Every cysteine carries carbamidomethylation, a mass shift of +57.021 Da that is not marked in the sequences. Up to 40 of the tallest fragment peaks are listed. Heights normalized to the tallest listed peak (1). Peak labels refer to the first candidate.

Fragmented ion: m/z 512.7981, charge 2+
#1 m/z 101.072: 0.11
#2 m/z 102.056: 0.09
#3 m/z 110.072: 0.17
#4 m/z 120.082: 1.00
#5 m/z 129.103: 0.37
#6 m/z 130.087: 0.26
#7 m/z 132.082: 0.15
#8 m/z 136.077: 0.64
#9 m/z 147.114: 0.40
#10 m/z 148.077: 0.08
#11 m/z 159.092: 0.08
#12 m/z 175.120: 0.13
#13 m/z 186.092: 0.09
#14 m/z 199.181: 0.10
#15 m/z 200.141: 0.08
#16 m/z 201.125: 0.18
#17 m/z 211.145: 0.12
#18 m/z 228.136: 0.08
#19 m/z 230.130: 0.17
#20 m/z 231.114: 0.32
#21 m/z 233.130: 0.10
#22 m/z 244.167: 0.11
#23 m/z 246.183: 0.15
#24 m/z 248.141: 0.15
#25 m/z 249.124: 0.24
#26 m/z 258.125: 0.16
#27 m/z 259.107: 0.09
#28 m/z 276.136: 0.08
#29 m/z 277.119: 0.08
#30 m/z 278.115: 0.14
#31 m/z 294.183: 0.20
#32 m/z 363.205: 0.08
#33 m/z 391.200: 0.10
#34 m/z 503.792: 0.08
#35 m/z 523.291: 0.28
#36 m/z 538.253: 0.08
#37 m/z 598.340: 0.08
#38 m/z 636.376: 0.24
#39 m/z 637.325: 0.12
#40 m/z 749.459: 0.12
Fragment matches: y1 147.114 | y2 246.183 | y5 523.291 | y6 636.376 | y7 749.459 | b2 276.136 | y1-H2O 129.103 | y1-NH3 130.087 | b2-H2O 258.125 | b2-NH3 259.107 | b6-H2O 598.340 | a1 101.072 | a2 248.141 | precursor-H2O^2 503.792 | internal LGG 228.136 | internal GGY 278.115 | internal LGGY 391.200 | F immonium 120.082 | Y immonium 136.077
Interpretation: QFILGGYVK
Reliability: 99%
Modified residues: none | Theoretical neutral mass: 1023.5753 Da | Mass error: +6.2 ppm | Explained intensity: 62% | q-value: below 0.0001 | Neutral mass: 1023.582 Da | Order taken from the database: Q1-F2, G5-Y7

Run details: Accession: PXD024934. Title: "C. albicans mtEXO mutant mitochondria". Species: Candida albicans. Experimental condition: material: isolated mitochondria; extract: FASP trypsin digest. The digestion used trypsin. Instrument and fragmentation method: LTQ Orbitrap Elite, HCD.